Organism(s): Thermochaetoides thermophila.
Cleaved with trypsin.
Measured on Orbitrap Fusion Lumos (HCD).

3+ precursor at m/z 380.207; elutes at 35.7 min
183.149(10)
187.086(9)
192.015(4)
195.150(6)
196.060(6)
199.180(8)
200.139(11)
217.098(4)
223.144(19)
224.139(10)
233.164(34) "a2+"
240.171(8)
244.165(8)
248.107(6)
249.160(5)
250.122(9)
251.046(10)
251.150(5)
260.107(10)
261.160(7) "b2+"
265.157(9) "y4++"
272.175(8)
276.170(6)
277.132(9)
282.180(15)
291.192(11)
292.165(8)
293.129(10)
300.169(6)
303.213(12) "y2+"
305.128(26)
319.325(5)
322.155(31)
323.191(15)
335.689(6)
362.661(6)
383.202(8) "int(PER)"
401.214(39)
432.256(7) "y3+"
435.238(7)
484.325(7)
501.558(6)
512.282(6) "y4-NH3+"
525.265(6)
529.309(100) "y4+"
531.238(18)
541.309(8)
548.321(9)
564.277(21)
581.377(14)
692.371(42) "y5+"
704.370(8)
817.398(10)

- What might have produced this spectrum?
  FLWYPERK - 99%

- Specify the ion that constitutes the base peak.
  The ion y4+ accounts for m/z 529.309: the last 4 residues (PERK), charge 1+.

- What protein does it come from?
  Cation-transporting ATPase-like protein (CTHT_0032200, G0S4Z4, Chaetomium thermophilum), residues 136 to 143.